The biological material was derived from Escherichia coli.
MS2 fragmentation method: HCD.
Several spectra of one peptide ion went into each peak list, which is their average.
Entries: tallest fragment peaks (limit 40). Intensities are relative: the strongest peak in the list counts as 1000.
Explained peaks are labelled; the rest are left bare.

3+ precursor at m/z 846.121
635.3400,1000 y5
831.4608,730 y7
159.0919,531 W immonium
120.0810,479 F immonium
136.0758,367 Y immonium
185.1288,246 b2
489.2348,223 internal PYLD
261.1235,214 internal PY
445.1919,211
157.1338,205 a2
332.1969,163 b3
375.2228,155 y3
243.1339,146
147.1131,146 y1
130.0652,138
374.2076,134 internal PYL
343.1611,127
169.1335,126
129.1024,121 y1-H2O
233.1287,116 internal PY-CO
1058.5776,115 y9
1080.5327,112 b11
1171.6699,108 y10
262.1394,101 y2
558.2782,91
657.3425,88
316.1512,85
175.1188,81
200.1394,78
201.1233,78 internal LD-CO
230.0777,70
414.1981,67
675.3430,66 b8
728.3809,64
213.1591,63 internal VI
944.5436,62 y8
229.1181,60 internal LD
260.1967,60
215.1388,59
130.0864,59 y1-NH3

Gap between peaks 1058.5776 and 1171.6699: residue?
Peak-to-peak difference 113.0923; matches leucine or isoleucine (L/I), residue mass 113.0841.

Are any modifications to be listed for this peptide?
Nope.

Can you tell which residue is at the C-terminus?
Lysine (K)

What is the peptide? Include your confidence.
1. ALFASGGALYEWVINIPVPYLDK [near certain]

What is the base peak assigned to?
The ion y5 gives the peak at m/z 635.3400; it corresponds to the last 5 residues (PYLDK), charge 1+.